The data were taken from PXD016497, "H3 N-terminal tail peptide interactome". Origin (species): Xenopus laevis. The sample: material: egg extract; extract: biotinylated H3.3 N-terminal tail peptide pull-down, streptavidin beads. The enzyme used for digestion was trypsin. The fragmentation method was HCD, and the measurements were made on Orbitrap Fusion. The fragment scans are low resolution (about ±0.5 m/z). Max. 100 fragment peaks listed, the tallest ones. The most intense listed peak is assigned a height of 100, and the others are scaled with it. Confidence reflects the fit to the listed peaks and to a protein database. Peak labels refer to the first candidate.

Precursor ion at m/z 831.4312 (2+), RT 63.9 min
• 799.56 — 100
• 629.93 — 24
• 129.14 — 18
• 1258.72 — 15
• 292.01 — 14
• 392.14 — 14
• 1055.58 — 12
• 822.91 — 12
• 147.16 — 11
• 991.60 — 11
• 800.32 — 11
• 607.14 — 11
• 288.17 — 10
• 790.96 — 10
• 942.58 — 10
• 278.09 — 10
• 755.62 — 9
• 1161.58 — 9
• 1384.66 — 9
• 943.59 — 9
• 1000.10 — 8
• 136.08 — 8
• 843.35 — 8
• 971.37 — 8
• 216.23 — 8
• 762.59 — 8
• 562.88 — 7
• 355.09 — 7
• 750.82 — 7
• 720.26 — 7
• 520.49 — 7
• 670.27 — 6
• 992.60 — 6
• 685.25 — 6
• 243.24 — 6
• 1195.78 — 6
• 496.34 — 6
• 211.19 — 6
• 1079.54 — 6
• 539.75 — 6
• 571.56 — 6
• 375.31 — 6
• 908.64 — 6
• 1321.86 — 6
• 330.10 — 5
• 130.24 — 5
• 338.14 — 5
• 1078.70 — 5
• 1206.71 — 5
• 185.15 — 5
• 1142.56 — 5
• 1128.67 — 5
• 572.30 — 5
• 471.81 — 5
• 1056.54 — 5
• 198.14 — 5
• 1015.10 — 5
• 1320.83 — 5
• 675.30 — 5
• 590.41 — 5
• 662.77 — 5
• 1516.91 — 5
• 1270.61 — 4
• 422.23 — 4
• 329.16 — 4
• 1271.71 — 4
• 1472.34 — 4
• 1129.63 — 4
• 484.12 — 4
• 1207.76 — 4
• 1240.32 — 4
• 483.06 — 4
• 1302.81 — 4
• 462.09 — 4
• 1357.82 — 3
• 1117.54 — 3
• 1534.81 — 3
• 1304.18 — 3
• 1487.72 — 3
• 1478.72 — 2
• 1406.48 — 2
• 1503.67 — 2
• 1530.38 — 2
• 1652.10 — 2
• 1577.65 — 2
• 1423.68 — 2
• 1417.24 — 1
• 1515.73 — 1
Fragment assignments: y1 at 147.16 | y2 at 278.09 | y3 at 392.14 | y5 at 607.14 | y6 at 720.26 | y10 at 1128.67 | b7 at 843.35 | b8 at 942.58 | b9 at 1055.58 | b10 at 1142.56 | b11 at 1270.61 | b12 at 1384.66 | b13 at 1515.73 | y1-H2O at 129.14 | a13 at 1487.72 | b9+i at 1056.54 | y10+i at 1129.63 | b11+i at 1271.71
Peptide candidates:
1. [Acetyl]-MM[Oxidation]GRPVLVLSQNMK | uncertain
2. [Acetyl]-M[Oxidation]MGRPVLVLSQNMK | uncertain
Localization is not certain.
Measured neutral mass: 1660.848 Da